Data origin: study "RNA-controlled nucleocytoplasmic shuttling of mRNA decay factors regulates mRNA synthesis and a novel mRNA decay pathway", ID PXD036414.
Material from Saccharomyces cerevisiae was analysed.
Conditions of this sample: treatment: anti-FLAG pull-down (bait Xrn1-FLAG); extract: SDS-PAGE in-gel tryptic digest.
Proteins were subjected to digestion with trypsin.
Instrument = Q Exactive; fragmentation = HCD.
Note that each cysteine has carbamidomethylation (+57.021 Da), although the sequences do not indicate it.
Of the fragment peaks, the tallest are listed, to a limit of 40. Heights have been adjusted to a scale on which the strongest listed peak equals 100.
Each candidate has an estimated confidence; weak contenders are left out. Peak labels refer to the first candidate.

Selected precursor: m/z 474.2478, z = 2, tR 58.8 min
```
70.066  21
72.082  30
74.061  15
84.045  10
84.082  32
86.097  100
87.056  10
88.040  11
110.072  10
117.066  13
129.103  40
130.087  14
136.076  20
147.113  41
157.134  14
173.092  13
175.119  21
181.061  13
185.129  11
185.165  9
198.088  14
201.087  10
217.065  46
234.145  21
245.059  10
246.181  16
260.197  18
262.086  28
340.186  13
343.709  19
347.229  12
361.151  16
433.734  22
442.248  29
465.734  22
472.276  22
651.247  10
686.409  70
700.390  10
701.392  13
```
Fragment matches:
147.11 y1 +K
234.15 y2 +S
347.23 y3 +I
686.41 y6 +PEI
343.71 y6(2+)
262.09 b2 +M(+15.99)N
129.10 y1-H2O
130.09 y1-NH3
198.09 b2-CH4SO
245.06 b2-NH3
442.25 p-CH4SO(2+)
465.73 p-NH3(2+)
340.19 internal PEI
70.07 imm(P)
84.05 imm(E-H2O)
84.08 imm(K-NH3)
86.10 imm(L/I)
87.06 imm(N)
ID: M(+15.99)NPEIISK (confidence 99%)
Mods: oxidation on M1
Calculated monoisotopic mass: 946.4794 Da
Matched intensity: 58%
Bond coverage: 4 of 7
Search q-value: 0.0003
Measured neutral mass: 946.481 Da
Order taken from the database: M1-N2, P3-I5